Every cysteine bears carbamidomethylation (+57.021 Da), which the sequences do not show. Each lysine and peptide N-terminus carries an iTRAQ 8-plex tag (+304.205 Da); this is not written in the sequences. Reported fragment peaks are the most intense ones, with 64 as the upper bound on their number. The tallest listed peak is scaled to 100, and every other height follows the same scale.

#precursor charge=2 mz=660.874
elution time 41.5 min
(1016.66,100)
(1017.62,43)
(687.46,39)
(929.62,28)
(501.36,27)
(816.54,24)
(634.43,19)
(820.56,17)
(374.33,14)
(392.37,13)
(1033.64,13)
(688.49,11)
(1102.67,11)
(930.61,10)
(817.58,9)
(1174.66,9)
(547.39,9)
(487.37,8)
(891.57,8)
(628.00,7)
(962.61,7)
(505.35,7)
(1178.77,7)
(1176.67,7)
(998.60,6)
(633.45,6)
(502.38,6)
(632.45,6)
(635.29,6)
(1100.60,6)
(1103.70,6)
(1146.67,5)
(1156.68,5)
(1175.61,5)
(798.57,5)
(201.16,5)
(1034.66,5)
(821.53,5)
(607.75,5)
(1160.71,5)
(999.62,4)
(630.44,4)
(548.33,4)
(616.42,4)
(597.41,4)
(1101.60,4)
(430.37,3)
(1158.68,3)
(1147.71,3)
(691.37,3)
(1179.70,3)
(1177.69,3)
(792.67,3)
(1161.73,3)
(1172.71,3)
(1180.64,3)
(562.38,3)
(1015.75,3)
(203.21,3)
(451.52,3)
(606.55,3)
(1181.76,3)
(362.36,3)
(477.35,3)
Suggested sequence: SLEGEAAALR
Probability: 99%
Mods: only the fixed ones
Molecular formula: C49[13C]7H97N16[15N]O19
Monoisotopic mass: 1319.7352 Da
Share of listed intensity explained: 71%
Cleavages seen: 9 of 9
Order taken from the database: none
Assignments: {"b1": 392.37, "y4": 430.37, "a2": 477.35, "b2-H2O": 487.37, "y5": 501.36, "y5 13C": 502.38, "b2": 505.35, "a3": 606.55, "b3-H2O": 616.42, "y6": 630.44, "b3": 634.43, "b3 13C": 635.29, "y7": 687.46, "y7 13C": 688.49, "b4": 691.37, "y8-H2O": 798.57, "y8": 816.54, "y8 13C": 817.58, "b5": 820.56, "b5 13C": 821.53, "b6": 891.57, "y9": 929.62, "y9 13C": 930.61, "b7": 962.61, "b8-NH3": 1016.66, "b8-NH3 13C": 1017.62, "b8": 1033.64, "b8 13C": 1034.66, "b9": 1146.67, "b9 13C": 1147.71}

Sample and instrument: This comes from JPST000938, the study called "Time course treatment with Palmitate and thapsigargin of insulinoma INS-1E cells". Sample from Rattus rattus. Sample details: material: INS-1E insulinoma cells; strain: INS-1E. Enzyme used for proteolysis: trypsin. Fragmentation was carried out by CID, with LTQ Orbitrap Velos as the instrument. Fragment m/z values are accurate only to about 0.5.